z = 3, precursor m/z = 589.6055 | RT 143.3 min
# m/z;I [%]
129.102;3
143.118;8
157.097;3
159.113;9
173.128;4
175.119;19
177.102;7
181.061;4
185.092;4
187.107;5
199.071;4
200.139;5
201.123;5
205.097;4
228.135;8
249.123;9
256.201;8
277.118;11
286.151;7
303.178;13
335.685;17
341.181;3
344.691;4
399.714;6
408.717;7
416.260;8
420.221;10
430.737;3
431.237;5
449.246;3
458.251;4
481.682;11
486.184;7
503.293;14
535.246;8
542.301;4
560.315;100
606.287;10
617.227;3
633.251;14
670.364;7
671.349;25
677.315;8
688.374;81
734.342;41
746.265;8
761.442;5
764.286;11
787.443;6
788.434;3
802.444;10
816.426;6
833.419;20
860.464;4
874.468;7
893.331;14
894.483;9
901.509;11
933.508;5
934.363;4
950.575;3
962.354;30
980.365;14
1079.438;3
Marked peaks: internal PS-CO at 157.097, internal SV-CO at 159.113, internal SI-CO at 173.128, y1 at 175.119, internal PS at 185.092, internal SV at 187.107, internal VQ-CO at 200.139, internal SI at 201.123, internal VQ at 228.135, y2-NH3 at 286.151, y2 at 303.178, y6-H2O^2+ at 335.685, y6^2+ at 344.691, y3 at 416.260, internal PSAS(fo)D at 486.184, y4 at 503.293, y5-H2O at 542.301, y5 at 560.315, internal PSAS(fo)DM at 617.227, b6 at 633.251, y6-H2O at 670.364, y6-NH3 at 671.349, y6 at 688.374, b7 at 764.286, y7 at 787.443, y8 at 874.468, b8 at 893.331, b9-H2O at 962.354, b9 at 980.365, b10 at 1079.438
Proposed peptide: FPSAS(fo)DMESVQGSIQR
Match confidence: 35%
Lower-ranked matches: FPS(fo)ASDMESVQGSIQR, 35%; (fo)-FPSASDMESVQGSIQR, 15%
Same sequence; the site is what is uncertain.
Observed mass: 1765.795 Da

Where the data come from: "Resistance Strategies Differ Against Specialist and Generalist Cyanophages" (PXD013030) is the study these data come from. Sample details: organism: Synechococcus; treatment: uninfected. The digest was prepared with trypsin. Acquisition: HCD on Q Exactive.